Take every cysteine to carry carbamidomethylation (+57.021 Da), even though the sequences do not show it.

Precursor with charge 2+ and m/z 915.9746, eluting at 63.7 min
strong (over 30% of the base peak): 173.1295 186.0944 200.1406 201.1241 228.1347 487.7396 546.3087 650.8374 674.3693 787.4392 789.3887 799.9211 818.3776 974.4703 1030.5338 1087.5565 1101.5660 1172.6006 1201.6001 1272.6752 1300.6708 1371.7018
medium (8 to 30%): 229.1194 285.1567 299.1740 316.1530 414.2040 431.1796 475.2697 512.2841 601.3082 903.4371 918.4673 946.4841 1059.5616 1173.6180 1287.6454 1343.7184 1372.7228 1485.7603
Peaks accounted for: 546.3087 -> b4, 674.3693 -> b5 +Q, 789.3887 -> b6 +D, 903.4371 -> b7 +N, 974.4703 -> b8 +A, 487.7396 -> b8++, 1087.5565 -> b9 +L, 1201.6001 -> b10 +N, 601.3082 -> b10++, 1300.6708 -> b11 +V, 650.8374 -> b11++, 1371.7018 -> b12 +A, 1485.7603 -> b13 +N, 799.9211 -> b14++ +L, 946.4841 -> a8, 1059.5616 -> a9, 1272.6752 -> a11, 1343.7184 -> a12, 200.1406 -> LN-CO internal, 228.1347 -> LN internal, 229.1194 -> LD internal, 285.1567 -> NVA internal, 299.1740 -> NAL internal
Assignment: REFIQDNALNVANLDV
Assignment confidence: 99%
Modifications: none
Chemical formula: C79H127N23O27
Matched intensity: 64%
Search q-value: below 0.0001
Species: Brucella abortus
Stretches of unproven order: R1-I4, D15-V16
Probable co-eluting peptide: SIDDLDAAIVNNDWAAK (2+, m/z 915.95): 201.1241 -> b2, 316.1530 -> b3, 431.1796 -> b4, 475.2697 -> y4, 818.3776 -> y7, 1030.5338 -> y9, 1101.5660 -> y10, 1287.6454 -> y12

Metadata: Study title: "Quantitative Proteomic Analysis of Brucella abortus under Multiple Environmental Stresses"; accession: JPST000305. Organism(s): Brucella abortus. Conditions of this sample: strain: 104-M; material: cells. The digesting enzyme was trypsin. Run on Q Exactive.